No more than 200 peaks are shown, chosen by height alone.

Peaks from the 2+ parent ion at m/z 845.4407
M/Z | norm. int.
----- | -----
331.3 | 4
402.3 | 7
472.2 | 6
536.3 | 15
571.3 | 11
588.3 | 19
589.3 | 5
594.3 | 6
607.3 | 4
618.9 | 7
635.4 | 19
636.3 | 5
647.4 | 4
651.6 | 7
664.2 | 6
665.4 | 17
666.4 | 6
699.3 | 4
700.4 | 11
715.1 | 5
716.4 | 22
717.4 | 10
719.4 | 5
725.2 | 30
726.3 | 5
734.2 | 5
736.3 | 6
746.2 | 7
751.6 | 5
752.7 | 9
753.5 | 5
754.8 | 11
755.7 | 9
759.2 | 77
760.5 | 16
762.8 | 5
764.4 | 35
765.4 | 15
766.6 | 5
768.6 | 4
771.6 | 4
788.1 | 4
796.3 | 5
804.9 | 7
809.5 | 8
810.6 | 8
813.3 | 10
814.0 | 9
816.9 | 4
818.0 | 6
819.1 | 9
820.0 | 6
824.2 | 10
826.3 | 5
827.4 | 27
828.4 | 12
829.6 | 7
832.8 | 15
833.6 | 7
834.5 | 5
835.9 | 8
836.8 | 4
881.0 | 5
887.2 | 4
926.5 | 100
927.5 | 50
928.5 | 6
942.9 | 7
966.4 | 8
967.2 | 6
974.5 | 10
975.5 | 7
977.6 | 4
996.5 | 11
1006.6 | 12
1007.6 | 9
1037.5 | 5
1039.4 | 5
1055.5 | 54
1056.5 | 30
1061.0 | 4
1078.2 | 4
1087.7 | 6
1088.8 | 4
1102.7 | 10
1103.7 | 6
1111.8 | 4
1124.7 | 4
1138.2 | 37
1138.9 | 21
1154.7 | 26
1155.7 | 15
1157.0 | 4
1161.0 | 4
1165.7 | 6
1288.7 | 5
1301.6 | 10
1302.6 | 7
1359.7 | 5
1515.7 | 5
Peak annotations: [(331.3, "y3"), (402.3, "y4"), (536.3, "b5"), (571.3, "y6-NH3"), (588.3, "y6"), (589.3, "y6+i"), (607.3, "a6"), (635.4, "b6"), (636.3, "b6+i"), (699.3, "y7-NH3"), (716.4, "y7"), (717.4, "y7+i"), (725.2, "y13(2+)"), (736.3, "a7"), (764.4, "b7"), (765.4, "b7+i"), (926.5, "y9"), (927.5, "y9+i"), (974.5, "b9"), (975.5, "b9+i"), (1037.5, "y10-H2O"), (1055.5, "y10"), (1056.5, "y10+i"), (1102.7, "b10"), (1103.7, "b10+i"), (1154.7, "y11"), (1155.7, "y11+i"), (1288.7, "b12"), (1301.6, "y12"), (1302.6, "y12+i"), (1359.7, "b13"), (1515.7, "b15")]
Peptide matches:
1. VAAFM[+15.9949]VEPIQGEAGVR (99%)
Formula: C74H120N20O23S
Monoisotopic mass: 1688.8556 Da
Precursor mass error: +6.7 ppm
Cleavages seen: 10 of 15
Observed mass: 1688.867 Da
Cleavage: one end was not made by the enzyme
Residues whose order the peaks leave open: V1-A3, P8-I9, G11-E12, G14-V15

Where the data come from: Experimental condition: organism: Anoplocephala perfoliata; material: whole adult worms, somatic protein; extract: soluble cytosolic protein (100,000 g supernatant). The protease used was trypsin. Spectra from Orbitrap Fusion. Expect fragment mass errors of up to 0.5 m/z.